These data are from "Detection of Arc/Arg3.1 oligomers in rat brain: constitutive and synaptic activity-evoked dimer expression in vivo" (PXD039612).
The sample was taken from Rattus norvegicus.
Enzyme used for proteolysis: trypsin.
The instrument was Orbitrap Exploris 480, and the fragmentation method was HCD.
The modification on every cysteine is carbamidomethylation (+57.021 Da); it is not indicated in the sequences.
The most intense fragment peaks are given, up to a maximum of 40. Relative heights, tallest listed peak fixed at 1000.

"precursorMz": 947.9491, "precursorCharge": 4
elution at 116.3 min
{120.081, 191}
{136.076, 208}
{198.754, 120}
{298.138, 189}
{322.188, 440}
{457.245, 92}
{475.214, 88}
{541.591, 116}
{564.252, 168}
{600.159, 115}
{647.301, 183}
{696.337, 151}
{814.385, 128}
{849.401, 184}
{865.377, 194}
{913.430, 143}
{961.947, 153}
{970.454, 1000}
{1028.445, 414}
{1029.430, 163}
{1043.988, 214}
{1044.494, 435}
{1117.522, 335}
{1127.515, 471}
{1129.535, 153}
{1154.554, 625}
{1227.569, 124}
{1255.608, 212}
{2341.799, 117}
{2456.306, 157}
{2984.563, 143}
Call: DVLM(+15.99)QDFYVVESIFFPSEGSNLTPAHHFQDFR
ID confidence: 90%
Modified residues: oxidation on M4; Cleavages seen: 11 of 31; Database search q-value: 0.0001; Protein: Phosphatidylinositol 4-phosphate 5-kinase type-1 gamma (Pip5k1c, Q5I6B8); Location: 101-132; Observed mass: 3787.767 Da
Ion assignments: y2 (322.188), y6 (849.401), y9 (1154.554), y10 (1255.608), y17²⁺ (970.454), y17³⁺ (647.301), y18²⁺ (1043.988), y18³⁺ (696.337), y19²⁺ (1117.522), b4 (475.214), b7 (865.377), b8 (1028.445), b9 (1127.515), y16-NH3²⁺ (913.430), y17-NH3²⁺ (961.947), imm F (120.081), imm Y (136.076), y18²⁺ iso1 (1044.494)